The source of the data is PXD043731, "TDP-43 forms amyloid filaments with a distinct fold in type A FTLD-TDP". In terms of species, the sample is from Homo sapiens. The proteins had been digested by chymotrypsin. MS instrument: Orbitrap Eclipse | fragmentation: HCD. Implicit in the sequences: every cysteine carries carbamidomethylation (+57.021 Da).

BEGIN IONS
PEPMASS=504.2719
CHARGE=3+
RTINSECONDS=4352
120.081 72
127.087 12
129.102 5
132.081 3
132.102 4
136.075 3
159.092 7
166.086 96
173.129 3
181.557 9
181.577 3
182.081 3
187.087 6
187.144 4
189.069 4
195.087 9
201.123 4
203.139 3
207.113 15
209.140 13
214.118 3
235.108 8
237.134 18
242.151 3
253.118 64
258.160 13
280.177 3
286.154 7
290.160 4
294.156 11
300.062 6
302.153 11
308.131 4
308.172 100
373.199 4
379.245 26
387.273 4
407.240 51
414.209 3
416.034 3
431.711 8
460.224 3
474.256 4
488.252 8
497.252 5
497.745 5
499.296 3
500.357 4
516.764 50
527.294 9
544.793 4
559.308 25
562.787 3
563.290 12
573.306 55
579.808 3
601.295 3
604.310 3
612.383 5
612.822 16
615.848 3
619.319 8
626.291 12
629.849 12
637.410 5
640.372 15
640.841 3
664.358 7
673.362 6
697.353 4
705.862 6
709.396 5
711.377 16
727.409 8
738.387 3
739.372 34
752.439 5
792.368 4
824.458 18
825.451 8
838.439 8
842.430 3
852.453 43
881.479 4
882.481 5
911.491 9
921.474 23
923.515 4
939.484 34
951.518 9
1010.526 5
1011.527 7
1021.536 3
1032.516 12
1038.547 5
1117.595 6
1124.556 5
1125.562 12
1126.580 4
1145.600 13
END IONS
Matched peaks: 166.09 y1 | 253.12 y2 | 308.17 b3 | 407.24 b4 | 619.32 b6 | 1032.52 b9 | 516.76 b9^2 | 1145.60 b10 | 573.31 b10^2 | 629.85 b11^2 | 673.36 b12^2 | 235.11 y2-18 | 290.16 b3-18 | 664.36 b12-18^2 | 280.18 a3 | 379.25 a4 | 173.13 internal-IS-28 | 195.09 internal-GH | 201.12 internal-IS | 209.14 internal-HV-28 | 237.13 internal-HV | 294.16 internal-GHV | 414.21 internal-QRE | 527.29 internal-QREI | 626.29 internal-PDQRE | 739.37 internal-PDQREI | 120.08 immonium F
Putative peptide: IGHVPDQREIISF
Confidence: secure
Close rivals: none in contention
Theoretical neutral mass: 1509.7940 Da
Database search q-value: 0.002
Order taken from the database: I1-H3, P5-D6, Q7-E9